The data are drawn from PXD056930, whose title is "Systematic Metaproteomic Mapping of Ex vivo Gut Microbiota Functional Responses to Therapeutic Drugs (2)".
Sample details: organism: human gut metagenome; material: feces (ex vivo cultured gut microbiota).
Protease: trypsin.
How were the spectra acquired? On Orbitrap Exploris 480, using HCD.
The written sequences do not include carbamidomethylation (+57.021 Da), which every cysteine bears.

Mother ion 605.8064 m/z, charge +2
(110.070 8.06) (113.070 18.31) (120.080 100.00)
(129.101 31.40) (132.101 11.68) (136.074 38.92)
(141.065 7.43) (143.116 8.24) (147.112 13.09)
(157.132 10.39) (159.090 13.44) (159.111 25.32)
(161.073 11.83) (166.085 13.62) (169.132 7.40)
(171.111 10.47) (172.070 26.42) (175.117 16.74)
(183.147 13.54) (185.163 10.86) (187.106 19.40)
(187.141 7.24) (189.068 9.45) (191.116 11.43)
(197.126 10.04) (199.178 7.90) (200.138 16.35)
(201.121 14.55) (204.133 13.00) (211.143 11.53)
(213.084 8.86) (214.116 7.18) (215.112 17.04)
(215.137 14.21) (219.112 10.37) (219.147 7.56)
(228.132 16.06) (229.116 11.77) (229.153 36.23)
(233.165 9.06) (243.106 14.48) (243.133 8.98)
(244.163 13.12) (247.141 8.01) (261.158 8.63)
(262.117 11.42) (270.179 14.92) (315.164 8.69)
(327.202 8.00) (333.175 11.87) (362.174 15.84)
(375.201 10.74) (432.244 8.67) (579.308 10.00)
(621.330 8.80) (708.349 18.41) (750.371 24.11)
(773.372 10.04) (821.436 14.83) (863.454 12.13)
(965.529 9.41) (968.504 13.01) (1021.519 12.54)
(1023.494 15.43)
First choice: GGGAFLEFVEGK (confidence 0.99)
Modifications: none | Error: -3.9 ppm | Matched intensity: 35% | Backbone bonds with an ion: 9 of 11 | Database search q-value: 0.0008 | Neutral mass: 1209.598 Da | Order not shown by the fragments: none
Identified fragments: 120.080: immonium F, 129.101: y1-H2O, 172.070: b3, 187.106: y2-NH3, 708.349: y6, 215.112: a4, 821.436: y7, 243.106: b4, 147.112: y1, 968.504: y8, 204.133: y2, 1021.519: y9-H2O, 333.175: y3, 579.308: y5, 315.164: y3-H2O, 432.244: y4